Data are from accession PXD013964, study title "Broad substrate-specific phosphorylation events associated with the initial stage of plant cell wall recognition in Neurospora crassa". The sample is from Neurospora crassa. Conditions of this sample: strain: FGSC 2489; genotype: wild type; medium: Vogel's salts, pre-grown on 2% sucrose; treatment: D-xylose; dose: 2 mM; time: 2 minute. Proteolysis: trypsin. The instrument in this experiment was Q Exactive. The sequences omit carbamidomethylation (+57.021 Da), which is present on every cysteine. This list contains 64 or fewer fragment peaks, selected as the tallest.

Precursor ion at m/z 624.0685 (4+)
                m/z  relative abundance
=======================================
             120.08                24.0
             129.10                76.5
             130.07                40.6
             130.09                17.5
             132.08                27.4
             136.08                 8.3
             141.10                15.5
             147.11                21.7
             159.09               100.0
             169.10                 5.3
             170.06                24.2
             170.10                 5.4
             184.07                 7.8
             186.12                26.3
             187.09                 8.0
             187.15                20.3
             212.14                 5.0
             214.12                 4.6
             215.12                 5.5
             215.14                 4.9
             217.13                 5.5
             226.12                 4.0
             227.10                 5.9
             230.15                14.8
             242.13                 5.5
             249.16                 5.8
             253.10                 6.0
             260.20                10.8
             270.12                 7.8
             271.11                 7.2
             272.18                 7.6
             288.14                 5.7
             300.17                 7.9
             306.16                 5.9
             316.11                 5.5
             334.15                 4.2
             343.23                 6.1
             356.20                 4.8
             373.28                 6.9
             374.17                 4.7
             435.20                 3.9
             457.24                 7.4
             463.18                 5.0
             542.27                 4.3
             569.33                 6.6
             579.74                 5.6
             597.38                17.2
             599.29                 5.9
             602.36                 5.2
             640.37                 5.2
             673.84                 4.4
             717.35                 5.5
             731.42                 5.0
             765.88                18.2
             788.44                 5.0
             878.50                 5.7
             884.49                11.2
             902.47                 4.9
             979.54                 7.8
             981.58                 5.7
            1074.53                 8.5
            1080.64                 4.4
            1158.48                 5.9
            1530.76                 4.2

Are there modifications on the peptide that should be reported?
None to report.

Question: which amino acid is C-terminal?
Lysine, K.

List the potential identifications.
WTLWFTKPSSGKGDNWNDLLK (confidence 99%)

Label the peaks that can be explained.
[(120.08, "immonium F"), (129.10, "y1-H2O+"), (130.09, "y1-NH3+"), (147.11, "y1+"), (159.09, "immonium W"), (187.15, "y3++"), (260.20, "y2+"), (270.12, "b2-H2O+"), (288.14, "b2+"), (373.28, "y3+"), (435.20, "internal WFT"), (457.24, "internal PSSGK"), (602.36, "y5+"), (673.84, "y12++"), (717.35, "y13++"), (765.88, "y14++"), (788.44, "y6+"), (902.47, "y7+"), (1074.53, "y9+"), (1530.76, "y14+")]